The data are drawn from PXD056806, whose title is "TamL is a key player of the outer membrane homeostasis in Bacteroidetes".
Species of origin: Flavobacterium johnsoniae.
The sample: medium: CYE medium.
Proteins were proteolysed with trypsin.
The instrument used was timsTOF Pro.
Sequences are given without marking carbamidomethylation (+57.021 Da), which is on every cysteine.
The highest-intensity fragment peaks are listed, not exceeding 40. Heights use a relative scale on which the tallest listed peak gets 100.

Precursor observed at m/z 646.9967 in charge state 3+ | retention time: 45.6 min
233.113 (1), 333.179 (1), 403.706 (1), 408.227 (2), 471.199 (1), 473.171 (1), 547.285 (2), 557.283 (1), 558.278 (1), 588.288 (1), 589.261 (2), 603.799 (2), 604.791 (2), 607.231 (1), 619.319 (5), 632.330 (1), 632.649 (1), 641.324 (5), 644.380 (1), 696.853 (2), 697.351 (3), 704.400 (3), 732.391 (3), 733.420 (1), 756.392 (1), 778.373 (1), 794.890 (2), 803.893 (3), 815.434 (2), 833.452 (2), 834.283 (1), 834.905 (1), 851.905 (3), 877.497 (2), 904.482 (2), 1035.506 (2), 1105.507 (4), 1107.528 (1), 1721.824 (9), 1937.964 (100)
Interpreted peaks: y3 +DAK (333.179), y11++ (603.799), b5 (619.319), b6 +I (732.391), b7 +T (833.452), b8 +A (904.482), b12++ (696.853), b7-H2O (815.434), b7-H2O++ (408.227), b10-H2O++ (558.278), b14-NH3++ (794.890), b15-H2O++ (851.905), precursor (1937.964), b12++ isotope (697.351)
Candidate peptides:
- RVEFSITANDKMVNDAK picked at isotope +1 (prob. 50%)
- RVEFSITANDKMVN[Deamidated]DAK (prob. 35%)
A deamidated peptide is hard to tell from a heavier isotope of the unmodified one.